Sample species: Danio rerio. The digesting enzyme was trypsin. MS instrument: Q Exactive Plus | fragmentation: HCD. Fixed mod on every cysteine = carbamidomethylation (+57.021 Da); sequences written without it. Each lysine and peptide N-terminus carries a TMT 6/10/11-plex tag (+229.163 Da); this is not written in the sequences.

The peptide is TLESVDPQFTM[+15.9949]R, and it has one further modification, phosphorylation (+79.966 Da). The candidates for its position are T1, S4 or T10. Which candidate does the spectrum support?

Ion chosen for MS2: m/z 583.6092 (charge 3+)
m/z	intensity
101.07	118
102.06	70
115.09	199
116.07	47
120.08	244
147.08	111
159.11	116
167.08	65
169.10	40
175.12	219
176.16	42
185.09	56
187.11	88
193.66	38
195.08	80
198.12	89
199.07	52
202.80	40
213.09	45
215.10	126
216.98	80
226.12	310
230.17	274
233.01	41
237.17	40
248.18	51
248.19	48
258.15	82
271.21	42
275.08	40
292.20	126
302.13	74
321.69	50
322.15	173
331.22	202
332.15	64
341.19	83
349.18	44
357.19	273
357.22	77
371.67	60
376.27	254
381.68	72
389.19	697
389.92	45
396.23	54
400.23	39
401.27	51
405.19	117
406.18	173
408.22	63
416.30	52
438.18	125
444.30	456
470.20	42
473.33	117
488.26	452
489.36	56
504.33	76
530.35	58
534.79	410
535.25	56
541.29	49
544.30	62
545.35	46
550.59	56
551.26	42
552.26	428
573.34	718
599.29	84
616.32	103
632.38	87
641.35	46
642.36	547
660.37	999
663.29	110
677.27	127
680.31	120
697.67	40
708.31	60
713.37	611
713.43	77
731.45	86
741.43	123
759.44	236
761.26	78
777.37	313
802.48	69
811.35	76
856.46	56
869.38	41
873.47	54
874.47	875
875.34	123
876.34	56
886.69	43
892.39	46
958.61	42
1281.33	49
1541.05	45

The peptide is TLESVDPQFT[+79.9663]M[+15.9949]R; the site is T10. The signal assigned to b_4 at 660.37, b_5 at 759.44 and b_6 at 874.47 is compatible with T10 and not with S4. T10, not T1, is consistent with b_3 at 573.34, b_4 at 660.37 and b_6 at 874.47.

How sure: very high
Peak assignments: 101.07 = Q immonium, 102.06 = E immonium, 120.08 = F immonium, 159.11 = int SV-CO, 169.10 = int SV-H2O, 175.12 = y_1, 185.09 = int DP-CO, 187.11 = int SV, 198.12 = int PQ-CO, 213.09 = int DP, 215.10 = int VD, 226.12 = int PQ, 230.17 = intact tag, 258.15 = y_2-CH4SO, 302.13 = int SVD, 322.15 = y_2, 331.22 = b_1, 389.19 = y_6-H3PO4²⁺, 405.19 = y_3-H3PO4, 406.18 = y_6-CH4SO²⁺, 416.30 = a_2, 438.18 = y_6²⁺, 444.30 = b_2, 545.35 = a_3, 552.26 = y_4-H3PO4, 573.34 = b_3, 632.38 = a_4, 642.36 = b_4-H2O, 660.37 = b_4, 680.31 = y_5-H3PO4, 731.45 = a_5, 741.43 = b_5-H2O, 759.44 = b_5, 761.26 = y_5-NH3, 777.37 = y_6-H3PO4, 811.35 = y_6-CH4SO, 856.46 = b_6-H2O, 874.47 = b_6, 875.34 = y_6, 892.39 = y_7-H3PO4